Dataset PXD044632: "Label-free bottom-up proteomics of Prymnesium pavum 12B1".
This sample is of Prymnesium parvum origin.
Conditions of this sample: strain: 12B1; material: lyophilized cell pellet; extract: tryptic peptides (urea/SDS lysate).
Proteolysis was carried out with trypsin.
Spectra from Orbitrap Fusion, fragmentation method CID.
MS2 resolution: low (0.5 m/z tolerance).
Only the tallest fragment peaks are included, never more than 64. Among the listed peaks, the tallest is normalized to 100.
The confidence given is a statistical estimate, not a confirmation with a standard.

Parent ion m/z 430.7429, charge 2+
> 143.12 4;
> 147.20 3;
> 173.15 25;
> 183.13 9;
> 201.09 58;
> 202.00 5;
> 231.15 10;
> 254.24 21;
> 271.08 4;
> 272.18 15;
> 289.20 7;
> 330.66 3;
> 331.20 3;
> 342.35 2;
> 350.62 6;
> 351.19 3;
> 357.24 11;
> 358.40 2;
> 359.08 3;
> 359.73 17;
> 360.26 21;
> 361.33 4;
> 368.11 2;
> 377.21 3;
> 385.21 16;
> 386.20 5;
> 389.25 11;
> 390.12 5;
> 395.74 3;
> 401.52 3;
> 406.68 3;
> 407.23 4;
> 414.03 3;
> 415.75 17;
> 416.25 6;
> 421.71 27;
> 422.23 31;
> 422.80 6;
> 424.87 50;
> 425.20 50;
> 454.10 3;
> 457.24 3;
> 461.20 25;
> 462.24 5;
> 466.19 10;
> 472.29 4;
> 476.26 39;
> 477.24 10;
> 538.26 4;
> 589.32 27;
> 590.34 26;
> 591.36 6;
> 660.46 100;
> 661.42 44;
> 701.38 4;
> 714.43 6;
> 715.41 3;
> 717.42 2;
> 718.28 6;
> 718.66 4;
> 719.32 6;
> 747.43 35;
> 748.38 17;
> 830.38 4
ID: ISALSGGQK (confidence 0.99)
PTMs: none
Formula: C36H65N11O13
Monoisotopic mass: 859.4763 Da
Precursor error: -5.9 ppm
Bond coverage: 6 of 8
Observed mass: 859.471 Da
Stretches of unproven order: G6-Q8
Fragment assignments: y1 147.20, y4 389.25, y5 476.26, y6 589.32, y7 660.46, y7^2 330.66, y8 747.43, b2 201.09, b3 272.18, b4 385.21, b5 472.29, b8 714.43, b2-18 183.13, b3-18 254.24, a2 173.15, a4 357.24, prec-18^2 422.23, b4 isotope 386.20, y5 isotope 477.24, y7 isotope 661.42, b8 isotope 715.41, y8 isotope 748.38